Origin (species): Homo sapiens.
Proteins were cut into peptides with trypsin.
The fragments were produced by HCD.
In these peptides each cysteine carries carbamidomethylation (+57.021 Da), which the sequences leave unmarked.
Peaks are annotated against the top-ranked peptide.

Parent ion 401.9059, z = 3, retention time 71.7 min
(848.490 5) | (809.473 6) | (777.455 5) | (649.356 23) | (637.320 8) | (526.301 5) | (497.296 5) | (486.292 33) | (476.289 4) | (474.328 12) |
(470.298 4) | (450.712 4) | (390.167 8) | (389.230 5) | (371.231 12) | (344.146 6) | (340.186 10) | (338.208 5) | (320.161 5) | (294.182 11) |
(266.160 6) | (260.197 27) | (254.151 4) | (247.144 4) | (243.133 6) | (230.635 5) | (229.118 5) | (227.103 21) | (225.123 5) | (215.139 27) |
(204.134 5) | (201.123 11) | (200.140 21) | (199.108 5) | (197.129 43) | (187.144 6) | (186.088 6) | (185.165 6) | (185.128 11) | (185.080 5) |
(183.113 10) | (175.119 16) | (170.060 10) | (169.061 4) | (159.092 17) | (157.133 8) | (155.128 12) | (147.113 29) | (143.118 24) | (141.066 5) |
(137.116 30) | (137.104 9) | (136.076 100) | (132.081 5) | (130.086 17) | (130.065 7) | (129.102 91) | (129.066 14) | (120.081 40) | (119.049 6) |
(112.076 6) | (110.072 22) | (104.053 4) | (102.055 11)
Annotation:
- 147.113: y1 +K
- 260.197: y2 +I
- 486.292: y4 +PE
- 649.356: y5 +Y
- 777.455: y6 +K
- 389.230: y6++
- 848.490: y7 +A
- 243.133: b2 +EI
- 129.102: y1-H2O
- 130.086: y1-NH3
- 371.231: y3-H2O
- 225.123: b2-H2O
- 338.208: b3-H2O
- 102.055: a1
- 215.139: a2
- 340.186: internal PEI
- 390.167: internal YPE
- 476.289: internal LAKY
- 136.076: immonium Y
Peptide candidates:
1. EILAKYPEIK (firm, 99%)
Modified residues: none; Molecular formula: C57H94N12O16; Calculated mass: 1202.6911 Da; Mass error: +4.0 ppm; Bond coverage: 7 of 9; Protein's organism: Homo sapiens